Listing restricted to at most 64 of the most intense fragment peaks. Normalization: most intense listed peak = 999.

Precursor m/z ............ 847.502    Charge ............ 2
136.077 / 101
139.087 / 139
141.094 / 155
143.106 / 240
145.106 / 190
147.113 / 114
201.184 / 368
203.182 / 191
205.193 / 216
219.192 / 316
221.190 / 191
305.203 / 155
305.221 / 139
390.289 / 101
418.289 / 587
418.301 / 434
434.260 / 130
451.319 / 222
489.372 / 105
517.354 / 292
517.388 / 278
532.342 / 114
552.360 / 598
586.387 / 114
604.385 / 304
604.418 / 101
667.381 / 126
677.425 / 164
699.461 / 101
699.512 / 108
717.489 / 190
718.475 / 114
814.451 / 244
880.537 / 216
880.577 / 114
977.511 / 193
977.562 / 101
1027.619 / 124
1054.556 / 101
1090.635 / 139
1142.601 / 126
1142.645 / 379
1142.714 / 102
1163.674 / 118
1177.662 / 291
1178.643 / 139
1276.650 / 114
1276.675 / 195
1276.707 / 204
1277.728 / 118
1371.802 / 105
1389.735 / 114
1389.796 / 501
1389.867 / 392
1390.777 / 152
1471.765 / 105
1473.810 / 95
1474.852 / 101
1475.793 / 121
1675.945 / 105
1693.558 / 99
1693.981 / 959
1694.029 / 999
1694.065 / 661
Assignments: y1 = 451.319, y2 = 552.360, y3 = 667.381, y4 = 814.451, y5 = 977.511, y7 = 1177.662, y8 = 1276.707, b1 = 418.301, b3 = 604.385, b4 = 717.489, b5 = 880.537, b6 = 1027.619, b7 = 1142.645, b3-18 = 586.387, b4-18 = 699.461, a2 = 489.372, Imm-Y = 136.077
Shortlist: {"[+304.2054]-LVSLYFDTK[+304.2054]": "confident"}
Explained intensity: 28%
Bond coverage: 8 of 8
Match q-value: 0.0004
Observed mass: 1692.989 Da
Order not fixed by the main ion series: none

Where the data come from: The biological material was derived from Felis catus. Sample details: time: 7 days post-infection. Cleavage enzyme: trypsin. Measurements were performed with TripleTOF 5600 as the instrument.